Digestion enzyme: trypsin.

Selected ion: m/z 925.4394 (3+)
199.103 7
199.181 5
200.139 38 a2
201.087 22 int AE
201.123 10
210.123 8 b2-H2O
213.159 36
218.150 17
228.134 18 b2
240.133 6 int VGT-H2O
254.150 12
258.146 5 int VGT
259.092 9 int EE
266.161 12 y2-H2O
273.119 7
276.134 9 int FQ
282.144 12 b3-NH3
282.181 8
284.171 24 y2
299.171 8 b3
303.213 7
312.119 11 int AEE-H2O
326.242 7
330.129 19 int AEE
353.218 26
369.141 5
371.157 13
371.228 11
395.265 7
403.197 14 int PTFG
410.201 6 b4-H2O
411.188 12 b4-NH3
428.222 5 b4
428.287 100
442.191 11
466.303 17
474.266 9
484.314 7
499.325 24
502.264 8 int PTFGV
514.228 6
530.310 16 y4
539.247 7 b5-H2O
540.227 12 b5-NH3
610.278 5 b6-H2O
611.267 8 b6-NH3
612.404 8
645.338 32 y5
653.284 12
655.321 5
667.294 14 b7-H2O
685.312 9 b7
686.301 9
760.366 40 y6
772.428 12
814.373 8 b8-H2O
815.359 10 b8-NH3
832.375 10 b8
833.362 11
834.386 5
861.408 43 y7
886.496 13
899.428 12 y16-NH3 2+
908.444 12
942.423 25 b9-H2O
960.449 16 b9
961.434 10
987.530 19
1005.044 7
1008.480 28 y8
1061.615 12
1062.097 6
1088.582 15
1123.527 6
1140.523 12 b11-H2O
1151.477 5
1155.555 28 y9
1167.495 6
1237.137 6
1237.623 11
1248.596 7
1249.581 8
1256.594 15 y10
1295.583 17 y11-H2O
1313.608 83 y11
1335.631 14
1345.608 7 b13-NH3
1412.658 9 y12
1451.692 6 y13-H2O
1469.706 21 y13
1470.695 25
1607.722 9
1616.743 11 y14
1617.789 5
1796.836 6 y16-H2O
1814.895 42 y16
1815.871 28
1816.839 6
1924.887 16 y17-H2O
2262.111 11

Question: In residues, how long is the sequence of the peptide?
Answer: 25 amino acid residues.

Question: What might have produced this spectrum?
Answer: QVAEEAGFQPTFGVGTFFTN(+0.98)DFVHK
Conf.: 0.99

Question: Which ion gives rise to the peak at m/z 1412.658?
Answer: At m/z 1412.658: y12, corresponding to the last 12 residues (VGTFFTNDFVHK), charge 1+.